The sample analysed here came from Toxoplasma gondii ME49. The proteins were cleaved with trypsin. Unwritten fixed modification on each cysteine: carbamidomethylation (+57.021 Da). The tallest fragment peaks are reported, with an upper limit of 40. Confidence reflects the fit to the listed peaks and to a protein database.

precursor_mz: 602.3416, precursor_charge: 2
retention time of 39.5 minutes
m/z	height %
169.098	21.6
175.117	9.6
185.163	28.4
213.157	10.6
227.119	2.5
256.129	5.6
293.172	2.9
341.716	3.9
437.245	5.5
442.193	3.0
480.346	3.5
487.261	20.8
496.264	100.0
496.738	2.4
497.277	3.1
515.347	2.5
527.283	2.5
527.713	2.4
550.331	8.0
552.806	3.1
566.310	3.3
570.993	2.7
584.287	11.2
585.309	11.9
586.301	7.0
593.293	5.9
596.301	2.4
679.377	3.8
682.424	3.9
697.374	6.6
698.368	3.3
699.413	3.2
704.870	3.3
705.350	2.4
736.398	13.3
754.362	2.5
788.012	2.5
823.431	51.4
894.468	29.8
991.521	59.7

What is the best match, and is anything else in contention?
VLPASGEIYVR, 99%

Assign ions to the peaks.
- y9++, 496.264
- y9, 991.521
- y7, 823.431
- y8, 894.468
- a2, 185.163
- PA internal, 169.098
- y9-H2O++, 487.261
- y6, 736.398
- b2, 213.157
- y1, 175.117
- y4, 550.331
- PAS internal, 256.129
- y5, 679.377
- y10++, 552.806
- PASGE internal, 442.193